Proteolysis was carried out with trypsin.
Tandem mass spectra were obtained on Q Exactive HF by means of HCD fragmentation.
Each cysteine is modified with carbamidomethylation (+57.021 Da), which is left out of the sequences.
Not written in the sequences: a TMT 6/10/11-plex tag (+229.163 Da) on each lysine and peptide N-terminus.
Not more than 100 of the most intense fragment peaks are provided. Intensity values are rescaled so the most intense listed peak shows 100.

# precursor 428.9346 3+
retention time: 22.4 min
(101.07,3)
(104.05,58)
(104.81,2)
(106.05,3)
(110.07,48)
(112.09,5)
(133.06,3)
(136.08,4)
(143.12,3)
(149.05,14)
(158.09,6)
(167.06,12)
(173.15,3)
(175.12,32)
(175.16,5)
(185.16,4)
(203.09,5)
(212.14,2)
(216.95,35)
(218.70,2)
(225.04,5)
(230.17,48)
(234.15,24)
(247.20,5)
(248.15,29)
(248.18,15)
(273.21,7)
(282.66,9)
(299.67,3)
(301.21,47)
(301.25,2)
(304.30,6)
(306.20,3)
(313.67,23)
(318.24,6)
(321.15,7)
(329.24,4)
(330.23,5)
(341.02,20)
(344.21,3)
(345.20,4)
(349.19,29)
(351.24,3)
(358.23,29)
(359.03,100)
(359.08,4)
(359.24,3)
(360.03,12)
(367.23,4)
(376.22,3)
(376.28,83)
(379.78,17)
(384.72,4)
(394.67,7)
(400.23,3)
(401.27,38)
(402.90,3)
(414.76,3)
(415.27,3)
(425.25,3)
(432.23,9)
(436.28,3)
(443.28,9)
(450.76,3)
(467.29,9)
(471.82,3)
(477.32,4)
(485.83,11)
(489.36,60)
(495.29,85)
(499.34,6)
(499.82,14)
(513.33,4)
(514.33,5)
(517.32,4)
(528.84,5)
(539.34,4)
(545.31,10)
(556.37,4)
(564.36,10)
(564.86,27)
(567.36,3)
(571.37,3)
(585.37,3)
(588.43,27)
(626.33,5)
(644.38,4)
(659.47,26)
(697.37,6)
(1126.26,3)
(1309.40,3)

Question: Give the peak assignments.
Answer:
m/z 495.29: b2
m/z 376.28: y1
m/z 489.36: y2
m/z 104.05: imm M
m/z 230.17: whole tag
m/z 110.07: imm H
m/z 349.19: b4++
m/z 248.15: b2++
m/z 358.23: b1
m/z 588.43: y3
m/z 659.47: y4
m/z 313.67: b3++
m/z 467.29: a2
m/z 697.37: b4
m/z 203.09: internal MA
m/z 626.33: b3
m/z 330.23: y4++
m/z 101.07: imm Q

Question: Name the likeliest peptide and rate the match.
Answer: QHMAVLK, probability 0.99

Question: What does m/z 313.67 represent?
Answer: The peak at m/z 313.67 comes from b3++, that is, the first 3 residues (QHM), charge 2+.